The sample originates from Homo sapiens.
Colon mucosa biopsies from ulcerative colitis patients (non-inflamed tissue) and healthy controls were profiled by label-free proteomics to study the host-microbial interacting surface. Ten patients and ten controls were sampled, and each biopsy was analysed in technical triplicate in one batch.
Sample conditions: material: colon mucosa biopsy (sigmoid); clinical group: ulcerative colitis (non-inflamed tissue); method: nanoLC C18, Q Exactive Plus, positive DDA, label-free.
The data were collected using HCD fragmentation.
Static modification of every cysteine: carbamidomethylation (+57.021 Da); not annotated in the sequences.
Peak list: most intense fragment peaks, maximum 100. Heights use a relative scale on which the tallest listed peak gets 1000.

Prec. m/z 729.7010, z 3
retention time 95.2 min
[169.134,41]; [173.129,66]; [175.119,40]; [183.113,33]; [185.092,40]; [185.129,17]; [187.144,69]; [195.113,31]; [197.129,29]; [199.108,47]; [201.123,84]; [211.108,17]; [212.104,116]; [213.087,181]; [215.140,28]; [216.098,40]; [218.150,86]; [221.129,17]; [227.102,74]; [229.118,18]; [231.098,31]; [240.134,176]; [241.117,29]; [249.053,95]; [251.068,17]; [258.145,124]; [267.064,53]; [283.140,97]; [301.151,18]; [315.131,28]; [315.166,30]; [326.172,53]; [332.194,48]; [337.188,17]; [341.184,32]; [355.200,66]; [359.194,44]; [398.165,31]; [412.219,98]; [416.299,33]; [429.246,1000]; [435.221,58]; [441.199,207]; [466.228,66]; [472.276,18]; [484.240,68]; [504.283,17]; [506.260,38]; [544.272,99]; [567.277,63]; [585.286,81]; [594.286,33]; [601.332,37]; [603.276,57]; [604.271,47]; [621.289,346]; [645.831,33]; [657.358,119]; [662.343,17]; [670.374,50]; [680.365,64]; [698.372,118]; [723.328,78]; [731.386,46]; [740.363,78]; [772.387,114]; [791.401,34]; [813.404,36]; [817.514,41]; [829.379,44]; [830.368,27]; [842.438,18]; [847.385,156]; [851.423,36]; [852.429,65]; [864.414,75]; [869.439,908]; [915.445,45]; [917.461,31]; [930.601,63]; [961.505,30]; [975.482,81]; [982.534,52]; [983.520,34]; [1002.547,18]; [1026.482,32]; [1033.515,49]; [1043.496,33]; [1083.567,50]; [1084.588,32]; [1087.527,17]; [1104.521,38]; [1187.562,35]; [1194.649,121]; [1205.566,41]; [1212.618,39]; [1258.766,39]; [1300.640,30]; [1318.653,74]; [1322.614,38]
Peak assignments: 218.150 (y_2 +AK), 332.194 (y_3 +N), 429.246 (y_4 +P), 544.272 (y_5 +D), 657.358 (y_6 +I), 772.387 (y_7 +D), 869.439 (y_8 +P), 435.221 (y_8 2+), 982.534 (y_9 +I), 1083.567 (y_10 +T), 1212.618 (y_11 +E), 258.145 (b_2 +KE), 359.194 (b_3 +T), 506.260 (b_4 +F), 621.289 (b_5 +D), 847.385 (b_7 +PE), 975.482 (b_8 +K), 1104.521 (b_9 +E), 1205.566 (b_10 +T), 1318.653 (b_11 +I), 201.123 (y_2-NH3), 315.166 (y_3-NH3), 412.219 (y_4-NH3), 851.423 (y_8-H2O), 662.343 (y_12-NH3 2+), 240.134 (b_2-H2O), 241.117 (b_2-NH3), 341.184 (b_3-H2O), 604.271 (b_5-NH3), 829.379 (b_7-H2O), 830.368 (b_7-NH3), 1187.562 (b_10-H2O), 594.286 (b_10-H2O 2+), 1300.640 (b_11-H2O), 813.404 (b_14-H2O 2+), 185.092 (internal-DP-CO), 187.144 (internal-TI-CO), 197.129 (internal-TI-H2O), 199.108 (internal-PE-CO), 212.104 (internal-PN), 213.087 (internal-DP), 215.140 (internal-TI), 227.102 (internal-PE), 229.118 (internal-DI), 231.098 (internal-ET), 283.140 (internal-PNA), 326.172 (internal-IPD), 337.188 (internal-PEK-H2O), 355.200 (internal-PEK), 398.165 (internal-DPNA), 441.199 (internal-PDID), 472.276 (internal-KETI), 484.240 (internal-PEKE), 585.286 (internal-PEKET), 698.372 (internal-PEKETI)
Assignment: KETFDPEKETIPDIDPNAK, 99%
Elemental formula: C96H151N23O35; Precursor error: +3.1 ppm; Cleavages seen: 15 of 18; Organism: Homo sapiens; Precursor neutral mass: 2186.081 Da; Stretches of unproven order: K1-E2, P6-E7, A18-K19